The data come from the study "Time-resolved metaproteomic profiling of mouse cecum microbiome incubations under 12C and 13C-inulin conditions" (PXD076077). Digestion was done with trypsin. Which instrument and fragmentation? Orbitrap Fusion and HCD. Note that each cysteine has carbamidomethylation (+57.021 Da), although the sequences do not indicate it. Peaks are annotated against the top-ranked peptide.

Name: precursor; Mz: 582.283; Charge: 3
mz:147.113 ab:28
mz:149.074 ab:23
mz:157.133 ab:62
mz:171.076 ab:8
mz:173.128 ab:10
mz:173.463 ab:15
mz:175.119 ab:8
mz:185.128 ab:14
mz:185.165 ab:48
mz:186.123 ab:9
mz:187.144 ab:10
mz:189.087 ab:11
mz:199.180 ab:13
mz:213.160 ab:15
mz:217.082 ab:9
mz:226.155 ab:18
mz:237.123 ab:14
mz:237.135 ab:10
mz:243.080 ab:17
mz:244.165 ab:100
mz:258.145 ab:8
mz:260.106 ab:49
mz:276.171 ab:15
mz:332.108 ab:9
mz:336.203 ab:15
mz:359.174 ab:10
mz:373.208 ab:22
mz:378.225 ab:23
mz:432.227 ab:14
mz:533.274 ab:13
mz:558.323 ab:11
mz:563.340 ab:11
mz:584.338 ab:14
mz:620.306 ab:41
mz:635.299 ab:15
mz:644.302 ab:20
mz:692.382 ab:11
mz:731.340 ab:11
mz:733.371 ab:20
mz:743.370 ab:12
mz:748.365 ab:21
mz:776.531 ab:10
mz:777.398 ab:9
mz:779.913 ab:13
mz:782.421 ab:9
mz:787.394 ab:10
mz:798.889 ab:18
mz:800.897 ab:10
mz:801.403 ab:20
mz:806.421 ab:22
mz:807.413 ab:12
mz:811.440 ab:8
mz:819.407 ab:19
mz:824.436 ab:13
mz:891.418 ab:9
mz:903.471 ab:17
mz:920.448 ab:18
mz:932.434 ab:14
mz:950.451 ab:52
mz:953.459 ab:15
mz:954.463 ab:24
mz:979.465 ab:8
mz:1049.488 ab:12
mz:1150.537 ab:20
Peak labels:
ion	m/z
y1	147.113
y2	244.165
y4	432.227
y5	533.274
y6	620.306
y7	748.365
y8	819.407
y9	920.448
y10	1049.488
y11	1150.537
y12^2	644.302
y14^2	743.370
b2	260.106
b3	359.174
y2-18	226.155
y7-17	731.340
y12-18^2	635.299
y15-17^2	798.889
b2-17	243.080
b9-18	979.465
int ST-18	171.076
int ST	189.087
int VH	237.135
int VVH	336.203
Proposed sequence: MQVVHTETAQSTGMPK [0.99]
Calculated monoisotopic mass: 1743.8284 Da
Cleavages seen: 13 of 15
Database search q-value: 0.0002